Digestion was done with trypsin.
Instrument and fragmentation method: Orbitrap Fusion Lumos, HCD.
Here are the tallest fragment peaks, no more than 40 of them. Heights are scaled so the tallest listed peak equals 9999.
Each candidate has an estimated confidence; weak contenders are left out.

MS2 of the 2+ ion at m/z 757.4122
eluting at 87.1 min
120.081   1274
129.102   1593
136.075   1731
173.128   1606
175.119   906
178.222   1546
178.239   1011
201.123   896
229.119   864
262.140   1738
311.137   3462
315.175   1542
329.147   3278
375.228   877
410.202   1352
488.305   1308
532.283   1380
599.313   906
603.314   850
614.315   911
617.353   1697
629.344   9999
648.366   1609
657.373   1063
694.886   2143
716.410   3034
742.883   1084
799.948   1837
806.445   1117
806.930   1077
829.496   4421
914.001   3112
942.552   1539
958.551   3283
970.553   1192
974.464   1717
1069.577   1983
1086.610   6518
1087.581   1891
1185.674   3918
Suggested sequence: EAQVQELVELIDK
Confidence: confident
Alternatives: none
Theoretical neutral mass: 1512.8035 Da
Bonds covered: 9 of 12
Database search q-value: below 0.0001
Measured neutral mass: 1512.810 Da
Marked peaks:
129.102	y1-H2O
201.123	int VE-CO
229.119	int VE
262.140	y2
311.137	b3-H2O
329.147	b3
375.228	y3
410.202	b4-H2O
488.305	y4
617.353	y5
648.366	y11-H2O++
657.373	y11++
829.496	y7
958.551	y8
1069.577	y9-NH3
1086.610	y9
1185.674	y10